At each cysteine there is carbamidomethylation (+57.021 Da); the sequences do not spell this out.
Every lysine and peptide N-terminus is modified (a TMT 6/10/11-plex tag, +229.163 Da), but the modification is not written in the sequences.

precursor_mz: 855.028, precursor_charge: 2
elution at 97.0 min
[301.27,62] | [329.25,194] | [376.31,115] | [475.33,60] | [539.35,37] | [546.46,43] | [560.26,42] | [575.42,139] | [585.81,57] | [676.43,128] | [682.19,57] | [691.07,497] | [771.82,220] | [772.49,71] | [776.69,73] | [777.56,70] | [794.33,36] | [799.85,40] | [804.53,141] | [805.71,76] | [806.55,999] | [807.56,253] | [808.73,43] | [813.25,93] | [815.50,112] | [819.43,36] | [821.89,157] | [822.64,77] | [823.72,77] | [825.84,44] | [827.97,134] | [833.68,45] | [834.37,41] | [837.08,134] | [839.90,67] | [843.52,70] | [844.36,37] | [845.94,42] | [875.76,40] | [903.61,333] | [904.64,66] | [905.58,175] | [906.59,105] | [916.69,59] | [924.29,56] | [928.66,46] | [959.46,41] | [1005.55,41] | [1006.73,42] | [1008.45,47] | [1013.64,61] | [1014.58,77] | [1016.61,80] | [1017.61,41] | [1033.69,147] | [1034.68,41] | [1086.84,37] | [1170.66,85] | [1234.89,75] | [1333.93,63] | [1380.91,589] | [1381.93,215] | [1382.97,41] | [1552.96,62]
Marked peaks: 301.27 = a1 | 329.25 = b1 | 376.31 = y1 | 475.33 = y2 | 539.35 = b3 | 546.46 = y3 | 585.81 = y8²⁺ | 676.43 = b4 | 691.07 = y10²⁺ | 804.53 = b5 | 805.71 = b5 13C | 806.55 = y5 | 807.56 = y5 13C | 903.61 = b6 | 904.64 = b6 13C | 905.58 = y6 | 906.59 = y6 13C | 1016.61 = y7-NH3 | 1017.61 = y7-NH3 13C | 1033.69 = y7 | 1034.68 = y7 13C | 1170.66 = y8 | 1234.89 = b9 | 1333.93 = b10 | 1380.91 = y10 | 1381.93 = y10 13C
Ranked matches:
- VPLHQVPYAVK (confidence 99%)
Modified residues: only the fixed ones
Intensity explained: 64%
Backbone bonds with an ion: 8 of 10
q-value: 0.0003
Protein match: Nucleolar protein 6 (NOL6, Q9H6R4)
Residues: 139-149
Organism: Homo sapiens
Neutral mass: 1708.041 Da
Order taken from the database: P2-L3, P7-Y8

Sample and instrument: The sample derives from Homo sapiens. The peptides result from digestion with trypsin. Precursors were fragmented using CID; instrument: Orbitrap Fusion. Fragment m/z values are accurate only to about 0.5.